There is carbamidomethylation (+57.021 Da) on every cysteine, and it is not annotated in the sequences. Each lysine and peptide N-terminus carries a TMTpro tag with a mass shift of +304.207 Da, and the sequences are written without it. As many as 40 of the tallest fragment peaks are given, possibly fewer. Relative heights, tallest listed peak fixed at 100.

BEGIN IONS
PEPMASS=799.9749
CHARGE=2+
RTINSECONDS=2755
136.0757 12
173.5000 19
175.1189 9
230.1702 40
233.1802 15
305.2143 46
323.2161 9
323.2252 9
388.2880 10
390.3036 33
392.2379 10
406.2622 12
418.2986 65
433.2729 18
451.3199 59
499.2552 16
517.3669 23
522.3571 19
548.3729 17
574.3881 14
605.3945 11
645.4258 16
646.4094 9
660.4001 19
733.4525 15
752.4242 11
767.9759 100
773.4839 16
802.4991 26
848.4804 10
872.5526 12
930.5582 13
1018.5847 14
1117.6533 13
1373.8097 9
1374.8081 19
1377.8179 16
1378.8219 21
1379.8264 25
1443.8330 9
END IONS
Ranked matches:
1. IVGLDQM[Oxidation]AK	99%
Elemental formula: C58[13C]14H125N13[15N]4O20S
Calculated mass: 1597.9359 Da
Error: -0.4 ppm
Share of listed intensity explained: 55%
Backbone bonds with an ion: 7 of 8
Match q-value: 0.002
Precursor neutral mass: 1597.935 Da
Residues the ladder does not order: L4-D5
Labelled peaks: 767.9759 -> p-CH4SO++, 418.2986 -> b1, 451.3199 -> y1, 305.2143 -> intact tag, 390.3036 -> a1, 802.4991 -> b5, 517.3669 -> b2, 522.3571 -> y2, 733.4525 -> y4-CH4SO, 1018.5847 -> y7-CH4SO, 574.3881 -> b3, 1117.6533 -> y8-CH4SO, 930.5582 -> b6, 605.3945 -> y3-CH4SO, 848.4804 -> y5-CH4SO

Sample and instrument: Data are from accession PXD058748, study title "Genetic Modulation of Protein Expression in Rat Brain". Sample organism: Rattus norvegicus. The sample was digested using trypsin. Fragmentation: HCD; instrument: Orbitrap Fusion.